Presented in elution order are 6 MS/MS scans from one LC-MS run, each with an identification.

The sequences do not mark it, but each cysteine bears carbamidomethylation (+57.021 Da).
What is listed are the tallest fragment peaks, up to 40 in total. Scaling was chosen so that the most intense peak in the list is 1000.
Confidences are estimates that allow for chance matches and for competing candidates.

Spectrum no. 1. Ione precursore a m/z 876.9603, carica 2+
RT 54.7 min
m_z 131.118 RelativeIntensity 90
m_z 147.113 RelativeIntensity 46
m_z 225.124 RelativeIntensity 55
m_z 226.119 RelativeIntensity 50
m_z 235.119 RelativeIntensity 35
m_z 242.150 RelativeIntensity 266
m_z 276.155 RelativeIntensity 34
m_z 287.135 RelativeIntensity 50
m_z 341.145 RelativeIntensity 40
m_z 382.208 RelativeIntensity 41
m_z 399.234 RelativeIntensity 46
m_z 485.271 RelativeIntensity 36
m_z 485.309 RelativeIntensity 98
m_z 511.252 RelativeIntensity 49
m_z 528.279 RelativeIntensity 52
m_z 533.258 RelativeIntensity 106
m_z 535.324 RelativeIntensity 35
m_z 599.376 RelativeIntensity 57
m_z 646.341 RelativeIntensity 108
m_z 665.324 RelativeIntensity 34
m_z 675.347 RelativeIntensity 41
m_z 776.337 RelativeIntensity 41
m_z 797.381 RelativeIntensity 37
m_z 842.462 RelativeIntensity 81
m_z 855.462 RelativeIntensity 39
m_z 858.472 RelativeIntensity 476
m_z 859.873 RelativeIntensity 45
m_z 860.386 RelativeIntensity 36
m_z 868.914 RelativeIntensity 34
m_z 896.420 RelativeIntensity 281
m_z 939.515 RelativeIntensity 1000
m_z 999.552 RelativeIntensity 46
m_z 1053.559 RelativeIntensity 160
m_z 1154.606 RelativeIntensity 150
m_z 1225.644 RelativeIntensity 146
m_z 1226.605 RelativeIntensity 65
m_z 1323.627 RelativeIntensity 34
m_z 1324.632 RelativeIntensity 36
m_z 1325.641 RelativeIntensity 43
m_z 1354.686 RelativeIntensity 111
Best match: LQR[Deamidated]EATNPPVIQEEK (confidence 0.99)
PTMs: citrullination on R3 | Calculated monoisotopic mass: 1751.9054 Da | Protein's organism: Homo sapiens
Assigned peaks: 147.11: y1 +K, 276.16: y2 +E, 533.26: y4 +QE, 646.34: y5 +I, 842.46: y7 +PV, 939.52: y8 +P, 1053.56: y9 +N, 1154.61: y10 +T, 1225.64: y11 +A, 1354.69: y12 +E, 242.15: b2 +LQ, 399.23: b3 +R[Deamidated], 528.28: b4 +E, 225.12: b2-17, 382.21: b3-17, 511.25: b4-17, 797.38: b7-17, 287.14: int R[Deamidated]E, 535.32: int PPVIQ

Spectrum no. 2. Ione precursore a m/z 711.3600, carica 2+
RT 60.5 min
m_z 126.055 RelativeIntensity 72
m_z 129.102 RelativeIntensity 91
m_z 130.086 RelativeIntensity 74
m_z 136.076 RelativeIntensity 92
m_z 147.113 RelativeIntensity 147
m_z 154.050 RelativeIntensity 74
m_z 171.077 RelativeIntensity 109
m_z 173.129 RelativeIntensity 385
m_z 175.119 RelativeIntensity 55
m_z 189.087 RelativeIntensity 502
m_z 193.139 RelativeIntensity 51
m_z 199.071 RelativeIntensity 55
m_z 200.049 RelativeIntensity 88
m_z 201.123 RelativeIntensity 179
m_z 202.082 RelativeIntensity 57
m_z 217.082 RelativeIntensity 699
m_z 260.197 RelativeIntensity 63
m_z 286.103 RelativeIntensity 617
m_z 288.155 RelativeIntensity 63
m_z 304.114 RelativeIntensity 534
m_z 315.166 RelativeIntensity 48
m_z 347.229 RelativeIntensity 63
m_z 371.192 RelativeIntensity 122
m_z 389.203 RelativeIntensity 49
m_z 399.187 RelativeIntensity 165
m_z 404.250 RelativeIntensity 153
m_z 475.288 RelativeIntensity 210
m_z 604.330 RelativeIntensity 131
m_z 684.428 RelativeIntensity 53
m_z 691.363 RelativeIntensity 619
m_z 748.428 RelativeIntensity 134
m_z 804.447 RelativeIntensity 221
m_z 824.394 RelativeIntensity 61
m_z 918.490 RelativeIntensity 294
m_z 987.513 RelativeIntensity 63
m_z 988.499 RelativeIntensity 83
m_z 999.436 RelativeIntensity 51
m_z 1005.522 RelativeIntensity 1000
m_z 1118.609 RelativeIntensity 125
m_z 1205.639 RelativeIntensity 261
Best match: SESISNLSEAGSIK (confidence 0.99)
PTMs: none | Calculated monoisotopic mass: 1420.7046 Da | Protein's organism: Homo sapiens
Assigned peaks: 147.11: y1 +K, 260.20: y2 +I, 347.23: y3 +S, 404.25: y4 +G, 475.29: y5 +A, 604.33: y6 +E, 691.36: y7 +S, 804.45: y8 +L, 918.49: y9 +N, 1005.52: y10 +S, 1118.61: y11 +I, 1205.64: y12 +S, 217.08: b2 +SE, 304.11: b3 +S, 129.10: y1-18, 130.09: y1-17, 987.51: y10-18, 988.50: y10-17, 199.07: b2-18, 286.10: b3-18, 399.19: b4-18, 189.09: a2, 173.13: int SI-28, 201.12: int SI, 202.08: int SN, 288.16: int SIS, 315.17: int ISN

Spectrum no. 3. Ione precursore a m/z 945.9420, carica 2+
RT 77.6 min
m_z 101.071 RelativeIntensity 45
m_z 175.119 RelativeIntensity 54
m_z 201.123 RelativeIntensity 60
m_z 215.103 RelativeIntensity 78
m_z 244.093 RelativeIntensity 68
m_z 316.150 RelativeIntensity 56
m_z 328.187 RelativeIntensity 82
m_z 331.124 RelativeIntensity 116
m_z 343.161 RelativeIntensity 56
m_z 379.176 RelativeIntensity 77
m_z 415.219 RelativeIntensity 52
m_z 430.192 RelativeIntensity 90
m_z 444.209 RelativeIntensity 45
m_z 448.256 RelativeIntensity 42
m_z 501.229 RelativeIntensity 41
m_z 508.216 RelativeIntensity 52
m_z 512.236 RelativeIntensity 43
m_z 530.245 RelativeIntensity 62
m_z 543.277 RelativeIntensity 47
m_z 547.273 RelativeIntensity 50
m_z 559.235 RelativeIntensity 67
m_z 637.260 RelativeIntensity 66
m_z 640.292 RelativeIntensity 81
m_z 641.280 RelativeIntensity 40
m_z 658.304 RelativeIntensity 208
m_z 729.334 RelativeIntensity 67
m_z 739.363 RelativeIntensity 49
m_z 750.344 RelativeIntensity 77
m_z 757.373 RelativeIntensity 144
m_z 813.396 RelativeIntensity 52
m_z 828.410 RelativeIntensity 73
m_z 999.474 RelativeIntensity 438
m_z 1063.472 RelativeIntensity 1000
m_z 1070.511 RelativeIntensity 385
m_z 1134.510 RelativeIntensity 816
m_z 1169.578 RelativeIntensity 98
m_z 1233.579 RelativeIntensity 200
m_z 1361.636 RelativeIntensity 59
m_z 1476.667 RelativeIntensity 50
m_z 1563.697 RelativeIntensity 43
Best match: VDLSDQVAPTDIEEGM[Oxidation]R (confidence 0.99)
PTMs: oxidation on M16 | Calculated monoisotopic mass: 1889.8677 Da | Protein's organism: Homo sapiens
Assigned peaks: 175.12: y1 +R, 379.18: y3 +GM[Oxidation], 508.22: y4 +E, 637.26: y5 +E, 750.34: y6 +I, 1063.47: y9 +PTD, 1134.51: y10 +A, 1233.58: y11 +V, 1361.64: y12 +Q, 1476.67: y13 +D, 1563.70: y14 +S, 215.10: b2 +VD, 328.19: b3 +L, 415.22: b4 +S, 530.25: b5 +D, 658.30: b6 +Q, 757.37: b7 +V, 828.41: b8 +A, 999.47: y9-64, 1070.51: y10-64, 1169.58: y11-64, 512.24: b5-18, 640.29: b6-18, 641.28: b6-17, 739.36: b7-18, 201.12: int LS, 244.09: int DQ, 316.15: int DLS, 331.12: int SDQ, 343.16: int DQV, 430.19: int SDQV, 444.21: int LSDQ, 101.07: imm Q

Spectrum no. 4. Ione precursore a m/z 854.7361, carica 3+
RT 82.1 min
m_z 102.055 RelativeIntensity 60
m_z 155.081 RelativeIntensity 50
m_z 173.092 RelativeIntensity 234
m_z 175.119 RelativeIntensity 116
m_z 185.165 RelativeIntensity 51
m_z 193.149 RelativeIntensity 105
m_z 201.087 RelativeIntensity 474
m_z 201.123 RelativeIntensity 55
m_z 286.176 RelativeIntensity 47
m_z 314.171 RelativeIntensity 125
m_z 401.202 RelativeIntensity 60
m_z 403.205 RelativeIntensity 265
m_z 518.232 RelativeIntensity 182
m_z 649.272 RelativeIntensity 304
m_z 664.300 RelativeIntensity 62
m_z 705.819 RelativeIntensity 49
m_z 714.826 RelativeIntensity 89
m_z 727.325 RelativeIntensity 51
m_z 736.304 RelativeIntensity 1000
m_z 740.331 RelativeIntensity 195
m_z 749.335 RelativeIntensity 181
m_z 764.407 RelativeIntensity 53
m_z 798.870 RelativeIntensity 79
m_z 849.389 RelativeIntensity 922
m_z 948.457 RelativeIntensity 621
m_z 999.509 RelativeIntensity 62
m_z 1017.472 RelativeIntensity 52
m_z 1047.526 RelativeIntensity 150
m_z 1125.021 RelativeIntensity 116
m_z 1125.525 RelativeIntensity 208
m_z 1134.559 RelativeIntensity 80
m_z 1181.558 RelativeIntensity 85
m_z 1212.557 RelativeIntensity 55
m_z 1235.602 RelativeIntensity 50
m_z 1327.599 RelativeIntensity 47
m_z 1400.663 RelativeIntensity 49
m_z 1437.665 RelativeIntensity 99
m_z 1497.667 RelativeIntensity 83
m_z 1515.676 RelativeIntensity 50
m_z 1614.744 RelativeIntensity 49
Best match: AELSQMQTHVSDTSVVLSMDNNR (confidence 0.99)
PTMs: none | Calculated monoisotopic mass: 2561.1850 Da
Assigned peaks: 175.12: y1 +R, 403.21: y3 +NN, 518.23: y4 +D, 649.27: y5 +M, 736.30: y6 +S, 849.39: y7 +L, 948.46: y8 +V, 1047.53: y9 +V, 1134.56: y10 +S, 1235.60: y11 +T, 1437.67: y13 +SD, 1017.47: y18^2, 1125.02: y20^2 +SQ, 1181.56: y21^2 +L, 201.09: b2 +AE, 314.17: b3 +L, 401.20: b4 +S, 1212.56: b11, 1327.60: b12 +D, 664.30: b12^2, 714.83: b13^2 +T, 1515.68: b14 +S, 1614.74: b15 +V, 705.82: b13-18^2, 1497.67: b14-18, 749.34: b14-18^2, 798.87: b15-18^2, 173.09: a2, 286.18: a3, 201.12: int LS, 102.06: imm E, 1125.53: y20^2 iso1

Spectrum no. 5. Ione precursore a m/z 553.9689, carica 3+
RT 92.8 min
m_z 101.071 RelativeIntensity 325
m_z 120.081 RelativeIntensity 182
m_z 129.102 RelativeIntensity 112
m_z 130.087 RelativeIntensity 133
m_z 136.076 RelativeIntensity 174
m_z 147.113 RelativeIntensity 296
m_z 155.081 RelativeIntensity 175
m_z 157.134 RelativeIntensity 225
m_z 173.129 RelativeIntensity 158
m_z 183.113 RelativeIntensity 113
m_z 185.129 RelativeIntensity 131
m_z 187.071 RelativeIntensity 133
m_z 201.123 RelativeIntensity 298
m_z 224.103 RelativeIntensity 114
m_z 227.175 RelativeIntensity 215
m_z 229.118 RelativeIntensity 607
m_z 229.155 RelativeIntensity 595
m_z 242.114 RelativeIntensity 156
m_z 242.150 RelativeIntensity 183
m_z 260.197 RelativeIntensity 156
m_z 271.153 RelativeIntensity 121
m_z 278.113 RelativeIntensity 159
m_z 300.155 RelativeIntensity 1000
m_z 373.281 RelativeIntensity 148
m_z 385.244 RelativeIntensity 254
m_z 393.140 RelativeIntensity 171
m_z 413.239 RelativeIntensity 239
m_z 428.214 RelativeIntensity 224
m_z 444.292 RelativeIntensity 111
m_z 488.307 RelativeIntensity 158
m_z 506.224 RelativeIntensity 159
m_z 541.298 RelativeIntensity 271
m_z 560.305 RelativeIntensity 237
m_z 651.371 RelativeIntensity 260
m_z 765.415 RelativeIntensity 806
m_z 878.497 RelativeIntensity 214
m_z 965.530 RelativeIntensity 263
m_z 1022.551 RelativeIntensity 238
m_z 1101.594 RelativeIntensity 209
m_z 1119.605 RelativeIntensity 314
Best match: IDAIQPGSINYDLLK (confidence 0.99)
PTMs: none | Calculated monoisotopic mass: 1658.8879 Da | Protein's organism: Homo sapiens
Assigned peaks: 147.11: y1 +K, 260.20: y2 +L, 373.28: y3 +L, 488.31: y4 +D, 651.37: y5 +Y, 765.42: y6 +N, 878.50: y7 +I, 965.53: y8 +S, 1022.55: y9 +G, 1119.61: y10 +P, 560.31: y10^2, 229.12: b2 +ID, 300.16: b3 +A, 413.24: b4 +I, 541.30: b5 +Q, 129.10: y1-18, 130.09: y1-17, 1101.59: y10-18, 201.12: a2, 385.24: a4, 155.08: int PG, 157.13: int AI-28, 185.13: int AI, 187.07: int DA, 224.10: int PGS-18, 227.18: int LL, 242.11: int PGS, 242.15: int IQ, 278.11: int NY, 393.14: int NYD, 428.21: int DAIQ, 506.22: int INYD, 101.07: imm Q, 136.08: imm Y

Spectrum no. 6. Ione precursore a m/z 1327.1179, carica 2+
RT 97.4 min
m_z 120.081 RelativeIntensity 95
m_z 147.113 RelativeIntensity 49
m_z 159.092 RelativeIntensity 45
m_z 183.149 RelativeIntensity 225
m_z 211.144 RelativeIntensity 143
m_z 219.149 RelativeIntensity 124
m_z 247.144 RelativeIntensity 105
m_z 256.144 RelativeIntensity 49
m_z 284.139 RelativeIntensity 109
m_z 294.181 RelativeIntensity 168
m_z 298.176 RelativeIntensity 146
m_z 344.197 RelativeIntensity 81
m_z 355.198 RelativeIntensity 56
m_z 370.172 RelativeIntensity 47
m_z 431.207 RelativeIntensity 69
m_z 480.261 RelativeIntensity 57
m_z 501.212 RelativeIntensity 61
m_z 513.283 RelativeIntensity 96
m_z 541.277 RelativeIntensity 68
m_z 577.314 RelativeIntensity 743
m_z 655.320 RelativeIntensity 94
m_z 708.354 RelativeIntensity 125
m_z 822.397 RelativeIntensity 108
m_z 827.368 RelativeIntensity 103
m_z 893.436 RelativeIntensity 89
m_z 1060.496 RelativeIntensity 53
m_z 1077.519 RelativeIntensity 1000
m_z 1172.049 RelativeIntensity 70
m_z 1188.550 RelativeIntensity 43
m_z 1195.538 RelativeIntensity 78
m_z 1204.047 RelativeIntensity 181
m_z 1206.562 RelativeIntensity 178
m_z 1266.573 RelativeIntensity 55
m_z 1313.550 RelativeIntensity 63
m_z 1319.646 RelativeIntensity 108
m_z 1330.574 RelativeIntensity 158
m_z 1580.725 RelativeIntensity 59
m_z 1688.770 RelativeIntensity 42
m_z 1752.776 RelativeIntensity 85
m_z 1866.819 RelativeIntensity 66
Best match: FVPISGWNGDNM[Oxidation]LEPSANMPWFK (confidence 0.99)
PTMs: oxidation on M12 | Calculated monoisotopic mass: 2652.2141 Da
Assigned peaks: 147.11: y1 +K, 294.18: y2 +F, 480.26: y3 +W, 577.31: y4 +P, 708.35: y5 +M, 822.40: y6 +N, 893.44: y7 +A, 1077.52: y9 +PS, 1206.56: y10 +E, 1319.65: y11 +L, 1580.73: y13 +NM[Oxidation], 1752.78: y15 +GD, 1866.82: y16 +N, 1204.05: y21^2, 247.14: b2 +FV, 344.20: b3 +P, 1060.50: y9-17, 1188.55: y10-18, 1688.77: y15-64, 1172.05: y21-64^2, 1195.54: y21-17^2, 219.15: a2, 183.15: int PI-28, 211.14: int PI, 256.14: int PW-28, 284.14: int PW, 298.18: int PIS, 355.20: int PISG, 370.17: int PSAN, 431.21: int PWF, 501.21: int PSANM, 541.28: int PISGW, 655.32: int PISGWN, 120.08: imm F, 159.09: imm W

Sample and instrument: The biological material was derived from Homo sapiens. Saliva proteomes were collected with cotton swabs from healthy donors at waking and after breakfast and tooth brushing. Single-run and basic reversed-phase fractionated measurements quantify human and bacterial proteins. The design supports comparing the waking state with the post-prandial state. Conditions of this sample: material: saliva; clinical group: healthy; fraction: 8. The peptide ions were fragmented by HCD.